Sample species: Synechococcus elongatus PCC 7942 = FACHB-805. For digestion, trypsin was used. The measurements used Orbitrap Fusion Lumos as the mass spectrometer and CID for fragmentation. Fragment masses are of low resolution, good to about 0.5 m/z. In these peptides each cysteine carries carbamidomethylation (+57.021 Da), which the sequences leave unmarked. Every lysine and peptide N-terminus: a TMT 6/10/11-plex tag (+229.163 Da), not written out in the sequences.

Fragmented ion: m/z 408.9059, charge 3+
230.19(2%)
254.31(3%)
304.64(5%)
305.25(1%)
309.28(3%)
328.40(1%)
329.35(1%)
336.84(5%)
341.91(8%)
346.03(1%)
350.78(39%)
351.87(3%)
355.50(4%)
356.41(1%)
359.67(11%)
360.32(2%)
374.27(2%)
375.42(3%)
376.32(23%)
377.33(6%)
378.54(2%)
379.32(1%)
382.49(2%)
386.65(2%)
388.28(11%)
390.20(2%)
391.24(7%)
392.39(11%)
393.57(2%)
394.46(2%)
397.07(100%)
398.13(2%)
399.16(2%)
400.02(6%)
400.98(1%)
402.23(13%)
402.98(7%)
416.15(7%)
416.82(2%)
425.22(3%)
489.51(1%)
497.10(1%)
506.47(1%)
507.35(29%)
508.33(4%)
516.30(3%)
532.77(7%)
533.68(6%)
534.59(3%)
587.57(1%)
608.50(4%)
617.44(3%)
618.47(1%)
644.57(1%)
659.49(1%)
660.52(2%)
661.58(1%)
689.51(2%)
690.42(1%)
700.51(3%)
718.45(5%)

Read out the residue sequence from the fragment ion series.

Converting the precursor at m/z 408.9059 (3+) to neutral mass gives 1223.696 Da.

Stepping through the y ions from the C-terminus, beginning from water plus a proton (19.018):
y1 376.32: +357.30 = K(+229.16)
y2 507.35: +131.03 = M
y3 608.50: +101.15 = T
Remaining mass between the last y ion and MH+: 616.20 = a gap (residues unknown)

b ladder from the N-terminus, baseline proton = 1.007:
b2 388.28: +387.27 = perhaps A + S, or G + T, after taking off the terminal +229.16 (order unknown)
b3 516.30: +128.02 = Q
b4 617.44: +101.14 = T
b5 718.45: +101.01 = T
Going from the last b ion to the whole peptide (MH+ minus water): 488.24 = perhaps K(+229.16) + M (order unknown)

Together the steps give [gap 387.27]QTTMK, with each open stretch written as its mass.

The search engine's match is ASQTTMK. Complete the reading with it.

[TMT6plex]-AS accounts for the 387.27 gap (calc. 387.232).
The peptide's calculated mass is 1223.695 Da.

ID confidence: near certain
Labelled peaks: 350.78 [b5-H2O^2], 507.35 [y2], 376.32 [y1], 388.28 [b2], 359.67 [b5^2], 377.33 [y1 iso1], 718.45 [b5], 508.33 [y2 iso1], 608.50 [y3], 309.28 [b4^2], 617.44 [b4], 425.22 [b6^2], 516.30 [b3], 360.32 [a2], 618.47 [b4 iso1]